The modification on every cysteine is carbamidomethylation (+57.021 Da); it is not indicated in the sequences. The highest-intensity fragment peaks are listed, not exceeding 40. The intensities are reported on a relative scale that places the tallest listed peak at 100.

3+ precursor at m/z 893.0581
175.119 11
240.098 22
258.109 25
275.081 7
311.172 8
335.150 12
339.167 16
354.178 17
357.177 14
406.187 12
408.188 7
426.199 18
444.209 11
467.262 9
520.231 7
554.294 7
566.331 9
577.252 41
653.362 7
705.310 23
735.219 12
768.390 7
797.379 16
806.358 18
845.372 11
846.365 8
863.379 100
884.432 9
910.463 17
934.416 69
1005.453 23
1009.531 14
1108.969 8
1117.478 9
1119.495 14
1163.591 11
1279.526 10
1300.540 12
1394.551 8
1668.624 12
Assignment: EQVSPAGQIVNCDCNAAGTQGNACR, probability 99%
Modified residues: only the fixed ones
Share of listed intensity explained: 87%
Precursor neutral mass: 2676.152 Da
Stretches of unproven order: E1-Q2, P5-Q8, N11-C12
Explained peaks: {"y1": 175.119, "b2-H2O": 240.098, "b2": 258.109, "internal-NC": 275.081, "y2": 335.150, "b3-H2O": 339.167, "internal-PAGQ": 354.178, "b3": 357.177, "y3": 406.187, "b4-H2O": 426.199, "b4": 444.209, "internal-PAGQI": 467.262, "y4": 520.231, "internal-PAGQIV": 566.331, "y5": 577.252, "y6": 705.310, "b8": 797.379, "y7": 806.358, "y8-H2O": 845.372, "y8": 863.379, "b9": 910.463, "y9": 934.416, "y10": 1005.453, "b10": 1009.531, "y21-NH3(2+)": 1108.969, "y21(2+)": 1117.478, "y11": 1119.495, "y12": 1279.526, "y13": 1394.551, "y15": 1668.624}

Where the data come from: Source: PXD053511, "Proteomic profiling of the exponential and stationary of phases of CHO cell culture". The sample comes from Cricetulus griseus. Experimental condition: strain: CHO-K1GS (non-antibody producing); material: cell pellet; medium: CD FortiCHO with 4 mM L-glutamine; treatment: cycloheximide before harvest; dose: 100 µg/ml for 5 min; time: 96 h (exponential phase). enzyme=trypsin. The mass spectrometer used was Orbitrap Eclipse, with HCD as the fragmentation method.